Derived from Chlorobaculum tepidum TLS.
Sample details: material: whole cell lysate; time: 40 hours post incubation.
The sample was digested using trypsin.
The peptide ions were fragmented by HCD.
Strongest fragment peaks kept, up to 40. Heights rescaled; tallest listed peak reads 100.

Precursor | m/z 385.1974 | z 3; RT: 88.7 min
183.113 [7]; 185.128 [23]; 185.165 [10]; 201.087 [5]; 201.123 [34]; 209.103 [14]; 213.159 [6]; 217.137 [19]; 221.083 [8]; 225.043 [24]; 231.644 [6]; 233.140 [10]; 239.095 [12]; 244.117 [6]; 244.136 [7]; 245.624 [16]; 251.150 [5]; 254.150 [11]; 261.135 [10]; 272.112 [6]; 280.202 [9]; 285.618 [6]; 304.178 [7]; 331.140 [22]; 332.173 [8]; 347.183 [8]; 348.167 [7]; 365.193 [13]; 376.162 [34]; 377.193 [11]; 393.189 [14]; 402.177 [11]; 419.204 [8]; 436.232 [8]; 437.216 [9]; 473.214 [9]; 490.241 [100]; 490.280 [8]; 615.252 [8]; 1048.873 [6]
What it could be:
* NIHAIDPW[Dioxidation]R - fairly confident
Monoisotopic mass: 1152.5676 Da; Bond coverage: 4 of 8; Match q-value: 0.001; Protein: magnesium chelatase (CT1955, H2VFJ5); Neutral mass: 1152.570 Da
Ion assignments: 245.624 is y3(2+); 347.183 is b3-H2O; 348.167 is b3-NH3; 365.193 is b3; 376.162 is y2-NH3; 393.189 is y2; 419.204 is b4-NH3; 436.232 is b4; 437.216 is internal HAID; 473.214 is y3-NH3; 490.241 is y3